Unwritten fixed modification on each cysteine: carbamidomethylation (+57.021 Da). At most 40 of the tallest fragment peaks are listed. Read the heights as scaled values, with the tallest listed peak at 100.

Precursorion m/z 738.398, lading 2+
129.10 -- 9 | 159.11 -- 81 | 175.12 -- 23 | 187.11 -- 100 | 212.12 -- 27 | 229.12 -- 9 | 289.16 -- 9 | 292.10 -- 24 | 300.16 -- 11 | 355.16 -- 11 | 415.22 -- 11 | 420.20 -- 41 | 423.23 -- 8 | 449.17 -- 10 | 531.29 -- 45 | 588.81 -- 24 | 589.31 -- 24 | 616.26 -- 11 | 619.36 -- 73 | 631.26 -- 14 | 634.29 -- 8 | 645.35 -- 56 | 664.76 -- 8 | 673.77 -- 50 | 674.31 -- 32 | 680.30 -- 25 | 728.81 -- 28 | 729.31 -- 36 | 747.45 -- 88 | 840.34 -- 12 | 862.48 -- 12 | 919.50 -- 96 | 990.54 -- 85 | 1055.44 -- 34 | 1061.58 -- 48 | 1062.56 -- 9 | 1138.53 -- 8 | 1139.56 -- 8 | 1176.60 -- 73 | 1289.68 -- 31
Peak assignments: y1 +R at 175.12; y3 +TF at 423.23; y5 +PV at 619.36; y6 +K at 747.45; y7 +D at 862.48; y8 +G at 919.50; y9 +A at 990.54; y10 +A at 1061.58; y10++ at 531.29; y11 +D at 1176.60; y11++ at 588.81; y12 +I at 1289.68; y12++ at 645.35; b2 +SV at 187.11; b4 +ID at 415.22; a2 at 159.11; int. ID at 229.12; int. IDA at 300.16; y11++ iso1 at 589.31
Top hit: SVIDAAGDKPVTFR
ID confidence: near certain
Molecular formula: C65H106N18O21; Theoretical neutral mass: 1474.7780 Da; Explained intensity: 68%; Protein match: phosphoenolpyruvate--protein phosphotransferase (ptsP, Q57B21); Taxon: Brucella abortus; Neutral mass: 1474.781 Da; Stretches of unproven order: S1-V2, P10-V11, T12-F13

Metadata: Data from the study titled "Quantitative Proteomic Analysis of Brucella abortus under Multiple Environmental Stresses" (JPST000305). Derived from Brucella abortus. Cells were washed, sonicated in lysis buffer, then proteins were reduced, alkylated and trypsin-digested in solution. Nano-LC C18, 195 min gradient, Q Exactive HF, data-dependent top-15 HCD, label-free quantification with Proteome Discoverer/SEQUEST. Digestion enzyme: trypsin.